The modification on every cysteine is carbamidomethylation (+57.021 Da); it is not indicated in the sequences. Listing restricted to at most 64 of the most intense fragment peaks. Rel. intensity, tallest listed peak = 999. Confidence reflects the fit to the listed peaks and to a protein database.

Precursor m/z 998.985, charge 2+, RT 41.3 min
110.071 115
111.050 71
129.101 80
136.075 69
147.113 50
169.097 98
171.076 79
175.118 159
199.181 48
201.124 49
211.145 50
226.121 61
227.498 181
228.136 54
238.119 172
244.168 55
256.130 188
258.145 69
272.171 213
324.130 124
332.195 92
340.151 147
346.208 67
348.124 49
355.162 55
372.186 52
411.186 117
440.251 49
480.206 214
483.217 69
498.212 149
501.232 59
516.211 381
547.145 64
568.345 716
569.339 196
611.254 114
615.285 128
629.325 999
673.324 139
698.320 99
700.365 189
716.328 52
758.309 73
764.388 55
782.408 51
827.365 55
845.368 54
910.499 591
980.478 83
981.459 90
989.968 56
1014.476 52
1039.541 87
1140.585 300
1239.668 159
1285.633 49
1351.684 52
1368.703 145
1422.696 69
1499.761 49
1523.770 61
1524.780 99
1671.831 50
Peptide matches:
- [Acetyl]-AEPASMEVTEPLAPGEAQK - secure, 99%
Monoisotopic mass: 1995.9459 Da; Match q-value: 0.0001; From protein: MYB binding protein 1a (MYBBP1A, E1BKX3); Location: 2-20; Organism: Bos taurus; Precursor neutral mass: 1995.955 Da
Marked peaks:
- 129.101: y1-18
- 147.113: y1
- 169.097: int. PA
- 201.124: int. VT
- 211.145: int. PL
- 226.121: int. APG
- 238.119: int. PAS-18
- 256.130: int. PAS
- 258.145: y2-17
- 340.151: b3
- 346.208: y3
- 348.124: int. SME
- 355.162: int. APGE
- 411.186: b4
- 480.206: b5-18
- 483.217: int. PGEAQ
- 498.212: b5
- 516.211: int. PASME
- 611.254: b6-18
- 629.325: y6
- 700.365: y7
- 758.309: b7
- 910.499: y9
- 989.968: precursor-18^2
- 1039.541: y10
- 1140.585: y11
- 1239.668: y12
- 1351.684: y13-17
- 1368.703: y13
- 1499.761: y14

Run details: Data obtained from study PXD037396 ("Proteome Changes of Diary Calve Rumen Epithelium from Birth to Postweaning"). Origin (species): Bos taurus. Conditions of this sample: strain: Holstein; material: rumen epithelium. The peptides result from digestion with trypsin. Acquired on Q Exactive HF with HCD.